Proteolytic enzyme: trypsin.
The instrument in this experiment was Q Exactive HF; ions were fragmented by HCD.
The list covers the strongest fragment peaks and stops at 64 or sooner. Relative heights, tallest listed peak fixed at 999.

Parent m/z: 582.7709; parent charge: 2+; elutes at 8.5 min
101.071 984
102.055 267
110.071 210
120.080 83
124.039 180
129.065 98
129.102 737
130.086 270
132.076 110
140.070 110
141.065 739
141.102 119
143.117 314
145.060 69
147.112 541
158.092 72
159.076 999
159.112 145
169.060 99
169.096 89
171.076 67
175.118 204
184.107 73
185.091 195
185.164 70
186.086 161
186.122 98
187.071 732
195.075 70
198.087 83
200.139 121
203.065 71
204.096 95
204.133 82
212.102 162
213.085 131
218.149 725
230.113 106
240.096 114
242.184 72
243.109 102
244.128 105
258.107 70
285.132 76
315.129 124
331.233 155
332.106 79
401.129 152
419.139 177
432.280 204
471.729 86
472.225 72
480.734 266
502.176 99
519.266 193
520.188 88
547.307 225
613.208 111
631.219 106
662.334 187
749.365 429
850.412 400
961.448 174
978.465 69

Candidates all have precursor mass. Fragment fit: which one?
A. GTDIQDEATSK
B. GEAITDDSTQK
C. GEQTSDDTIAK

C. In terms of matched b and y ions, the counts are 2 for A, 4 for B and 11 for C.

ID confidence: confident
Labelled peaks:
immonium Q	101.07
immonium E	102.06
y1-H2O	129.10
y1-NH3	130.09
y1	147.11
a2	159.08
b2-H2O	169.06
b2	187.07
y2-H2O	200.14
int(SD)	203.07
int(QT-H2O)	212.10
y2	218.15
int(QT)	230.11
int(EQ-H2O)	240.10
int(EQ)	258.11
b3	315.13
y3	331.23
int(DDT)	332.11
int(TSDD)	419.14
y4	432.28
y9-H2O^2	480.73
y5	547.31
y6	662.33
y7	749.37
y8	850.41
y9-NH3	961.45
y9	978.47